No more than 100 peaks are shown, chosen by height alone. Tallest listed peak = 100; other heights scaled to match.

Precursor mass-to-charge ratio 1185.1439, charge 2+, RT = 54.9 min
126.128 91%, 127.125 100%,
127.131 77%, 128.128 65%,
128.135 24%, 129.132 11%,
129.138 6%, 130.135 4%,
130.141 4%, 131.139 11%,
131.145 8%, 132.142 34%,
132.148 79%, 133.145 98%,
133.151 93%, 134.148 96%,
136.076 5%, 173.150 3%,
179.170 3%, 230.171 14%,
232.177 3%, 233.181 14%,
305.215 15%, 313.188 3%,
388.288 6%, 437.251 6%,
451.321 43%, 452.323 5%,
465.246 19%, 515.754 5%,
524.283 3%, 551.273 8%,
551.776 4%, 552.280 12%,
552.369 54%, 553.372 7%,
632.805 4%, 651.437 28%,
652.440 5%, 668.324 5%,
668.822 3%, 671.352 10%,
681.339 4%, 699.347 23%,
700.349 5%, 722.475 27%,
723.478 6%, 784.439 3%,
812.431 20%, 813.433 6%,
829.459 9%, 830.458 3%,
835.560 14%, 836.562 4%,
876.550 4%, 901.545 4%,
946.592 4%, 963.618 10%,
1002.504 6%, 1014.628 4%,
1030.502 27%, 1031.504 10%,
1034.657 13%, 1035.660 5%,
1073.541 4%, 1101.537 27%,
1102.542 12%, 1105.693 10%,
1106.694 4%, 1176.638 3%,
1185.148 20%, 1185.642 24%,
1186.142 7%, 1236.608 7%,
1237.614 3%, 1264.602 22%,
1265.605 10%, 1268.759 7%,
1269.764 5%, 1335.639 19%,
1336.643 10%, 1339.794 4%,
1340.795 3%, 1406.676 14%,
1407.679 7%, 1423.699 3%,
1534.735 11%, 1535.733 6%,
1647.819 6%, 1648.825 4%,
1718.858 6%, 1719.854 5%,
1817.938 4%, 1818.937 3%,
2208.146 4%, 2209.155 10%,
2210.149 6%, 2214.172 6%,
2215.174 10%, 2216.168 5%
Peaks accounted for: y1 at 451.321, y2 at 552.369, y3 at 651.437, y4 at 722.475, y5 at 835.560, y6 at 963.618, y7 at 1034.657, y8 at 1105.693, y9 at 1268.759, y10 at 1339.794, b1 at 465.246, b2 at 552.280, b3 at 699.347, b4 at 812.431, b5 at 1030.502, b6 at 1101.537, b7 at 1264.602, b8 at 1335.639, b9 at 1406.676, b10 at 1534.735, b11 at 1647.819, b12 at 1718.858, b13 at 1817.938, y6-NH3 at 946.592, b3-H2O at 681.339, a1 at 437.251, a2 at 524.283, a3 at 671.352, a4 at 784.439, a5 at 1002.504, a6 at 1073.541, a7 at 1236.608, parent++ at 1185.148, AQL internal at 313.188, immonium Y at 136.076, whole tag at 305.215, reporter ion at 126.128, reporter ion at 127.125, reporter ion at 127.131, reporter ion at 128.128, reporter ion at 128.135, reporter ion at 129.132, reporter ion at 129.138, reporter ion at 130.135, reporter ion at 130.141, reporter ion at 131.139, reporter ion at 131.145, reporter ion at 132.142, reporter ion at 132.148, reporter ion at 133.145, reporter ion at 133.151, reporter ion at 134.148, y1 iso1 at 452.323, y2 iso1 at 553.372, y3 iso1 at 652.440, b3 iso1 at 700.349, y4 iso1 at 723.478, b4 iso1 at 813.433, y5 iso1 at 836.562, b5 iso1 at 1031.504, y7 iso1 at 1035.660, b6 iso1 at 1102.542, y8 iso1 at 1106.694, parent++ iso1 at 1185.642, parent++ iso2 at 1186.142, a7 iso1 at 1237.614, b7 iso1 at 1265.605, y9 iso1 at 1269.764, b8 iso1 at 1336.643, y10 iso1 at 1340.795, b9 iso1 at 1407.679, b10 iso1 at 1535.733, b11 iso1 at 1648.825, b12 iso1 at 1719.854, b13 iso1 at 1818.937
Best match: (+304.21)-C(+57.02)SFLW(+31.99)AYAAQLAVTK(+304.21) (prob. 90%)
Formula: C97[13C]14H171N21[15N]4O29S
Calculated monoisotopic mass: 2368.2746 Da
Matched intensity: 91%
Cleavages seen: 14 of 14
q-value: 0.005
Protein match: Putative E3 ubiquitin-protein ligase UBR7 (UBR7, Q8N806)

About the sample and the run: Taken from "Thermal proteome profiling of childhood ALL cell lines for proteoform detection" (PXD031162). In terms of species, the sample is from Homo sapiens. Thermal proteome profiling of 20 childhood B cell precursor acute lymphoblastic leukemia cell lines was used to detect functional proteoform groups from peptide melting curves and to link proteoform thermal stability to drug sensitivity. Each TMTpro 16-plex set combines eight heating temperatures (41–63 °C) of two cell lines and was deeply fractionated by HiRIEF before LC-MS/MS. The sample: material: cells; health: childhood B cell precursor acute lymphoblastic leukemia; extract: soluble protein after heat treatment; fraction: 56. Proteolysis: trypsin. Precursors were fragmented using HCD; instrument: Q Exactive HF.